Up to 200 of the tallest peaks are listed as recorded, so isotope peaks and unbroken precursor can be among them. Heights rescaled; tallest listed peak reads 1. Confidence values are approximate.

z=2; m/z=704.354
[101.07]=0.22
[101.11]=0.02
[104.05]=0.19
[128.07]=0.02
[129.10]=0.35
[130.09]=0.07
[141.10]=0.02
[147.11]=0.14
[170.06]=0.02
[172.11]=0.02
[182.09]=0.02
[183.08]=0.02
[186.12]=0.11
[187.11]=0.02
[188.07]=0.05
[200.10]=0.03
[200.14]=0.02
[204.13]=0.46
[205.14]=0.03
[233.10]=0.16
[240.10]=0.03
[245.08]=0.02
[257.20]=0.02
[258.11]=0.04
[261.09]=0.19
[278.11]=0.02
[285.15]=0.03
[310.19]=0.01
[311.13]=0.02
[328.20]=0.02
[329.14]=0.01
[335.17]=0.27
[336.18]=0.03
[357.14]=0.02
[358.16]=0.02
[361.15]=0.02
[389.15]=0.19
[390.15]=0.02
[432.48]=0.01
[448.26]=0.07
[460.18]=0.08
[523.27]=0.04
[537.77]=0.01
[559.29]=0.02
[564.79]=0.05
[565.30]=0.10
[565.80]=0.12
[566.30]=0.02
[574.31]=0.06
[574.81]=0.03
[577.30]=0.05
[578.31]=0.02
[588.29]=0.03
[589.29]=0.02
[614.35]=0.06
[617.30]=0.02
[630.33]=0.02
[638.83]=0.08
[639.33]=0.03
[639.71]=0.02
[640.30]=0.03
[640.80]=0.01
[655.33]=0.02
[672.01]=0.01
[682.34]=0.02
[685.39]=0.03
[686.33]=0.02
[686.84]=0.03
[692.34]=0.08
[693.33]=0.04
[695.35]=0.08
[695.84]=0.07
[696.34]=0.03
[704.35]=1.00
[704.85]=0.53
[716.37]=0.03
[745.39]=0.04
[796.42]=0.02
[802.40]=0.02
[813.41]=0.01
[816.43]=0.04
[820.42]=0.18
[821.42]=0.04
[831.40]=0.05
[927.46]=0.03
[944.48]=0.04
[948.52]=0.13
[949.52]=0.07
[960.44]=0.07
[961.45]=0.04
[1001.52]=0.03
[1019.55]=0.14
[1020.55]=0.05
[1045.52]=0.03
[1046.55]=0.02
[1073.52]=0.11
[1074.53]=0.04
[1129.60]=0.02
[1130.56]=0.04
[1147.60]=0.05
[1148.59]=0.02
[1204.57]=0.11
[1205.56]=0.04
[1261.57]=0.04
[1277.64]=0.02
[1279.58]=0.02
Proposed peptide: MEQAKKDEIMGK
Chance of being right: 99%
Competing matches: nothing close
PTMs: none; Chemical formula: C58H102N16O20S2; Calculated mass: 1406.6898 Da; Share of listed intensity explained: 86%; Bond coverage: 11 of 11; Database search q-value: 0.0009; Protein match: 3-hydroxybutyryl-CoA dehydrogenase (HMP0721_1665, E6MHW0); Position in protein: 57-68; Organism: Pseudoramibacter alactolyticus; Precursor neutral mass: 1406.693 Da
Assignments: 101.07: Q immonium; 101.11: K immonium; 104.05: M immonium; 129.10: y1-H2O; 130.09: y1-NH3; 147.11: y1; 172.11: int. QA-CO; 186.12: y2-H2O; 187.11: y2-NH3; 200.10: int. QA; 200.14: int. AK; 204.13: y2; 205.14: y2+i; 233.10: a2; 240.10: int. EQ-H2O; 245.08: int. DE; 257.20: int. KK; 258.11: int. EQ; 261.09: b2; 311.13: int. EQA-H2O; 328.20: int. QAK; 329.14: int. EQA; 335.17: y3; 336.18: y3+i; 358.16: int. DEI; 361.15: a3; 389.15: b3; 390.15: b3+i; 448.26: y4; 460.18: b4; 559.29: y5-H2O; 565.30: y10-H2O(2+); 565.80: y10-NH3(2+); 566.30: y10-NH3(2+)+i; 574.31: y10(2+); 574.81: y10(2+)+i; 577.30: y5; 588.29: b5; 589.29: b5+i; 630.33: y11-NH3(2+); 638.83: y11(2+); 639.33: y11(2+)+i; 692.34: y6; 695.35: prec-H2O(2+); 695.84: prec-NH3(2+); 696.34: prec-NH3(2+)+i; 704.35: prec(2+); 704.85: prec(2+)+i; 716.37: b6; 820.42: y7; 831.40: b7; 948.52: y8; 949.52: y8+i; 960.44: b8; 961.45: b8+i; 1019.55: y9; 1020.55: y9+i; 1073.52: b9; 1074.53: b9+i; 1129.60: y10-H2O; 1147.60: y10; 1204.57: b10; 1205.56: b10+i; 1261.57: b11

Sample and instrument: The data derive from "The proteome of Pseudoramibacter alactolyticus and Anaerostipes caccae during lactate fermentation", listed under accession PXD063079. The study's record names Anaerostipes caccae and Pseudoramibacter alactolyticus. Conditions of this sample: material: cells; time: mid-exponential phase. Enzymatic digestion was performed using trypsin. Peptides were fragmented with HCD and the spectra were recorded on Q Exactive.